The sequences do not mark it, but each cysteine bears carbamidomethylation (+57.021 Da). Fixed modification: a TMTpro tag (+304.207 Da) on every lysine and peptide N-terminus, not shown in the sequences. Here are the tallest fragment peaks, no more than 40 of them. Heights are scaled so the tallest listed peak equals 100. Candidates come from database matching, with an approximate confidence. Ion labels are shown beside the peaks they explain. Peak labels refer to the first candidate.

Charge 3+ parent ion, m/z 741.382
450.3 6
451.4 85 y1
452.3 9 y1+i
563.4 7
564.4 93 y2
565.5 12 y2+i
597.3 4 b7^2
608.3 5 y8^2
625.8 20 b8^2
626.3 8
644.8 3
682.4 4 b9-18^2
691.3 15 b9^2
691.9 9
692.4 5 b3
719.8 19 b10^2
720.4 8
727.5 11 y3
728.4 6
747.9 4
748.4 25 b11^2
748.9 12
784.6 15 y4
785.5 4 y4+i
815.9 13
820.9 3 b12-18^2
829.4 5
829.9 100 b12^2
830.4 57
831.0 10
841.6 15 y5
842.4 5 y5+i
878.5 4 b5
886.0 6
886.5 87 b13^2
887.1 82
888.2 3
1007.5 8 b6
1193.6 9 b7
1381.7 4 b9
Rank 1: NSWGEEWGMGGYIK
Confidence: almost certain
Mods: only the fixed ones; Molecular formula: C89[13C]14H150N20[15N]4O28S; Calculated monoisotopic mass: 2221.1123 Da; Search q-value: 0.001

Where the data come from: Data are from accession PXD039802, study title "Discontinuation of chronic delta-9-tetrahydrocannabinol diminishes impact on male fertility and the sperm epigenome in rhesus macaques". The sample comes from Macaca mulatta. Sample conditions: run type: fraction series; material: seminal fluid; mixed conditions: pre-THC, moderate THC, heavy THC and post-discontinuation samples plus pooled reference. Proteins were cut into peptides with trypsin. Source instrument: Orbitrap Fusion. Fragment tolerance: 0.5 m/z.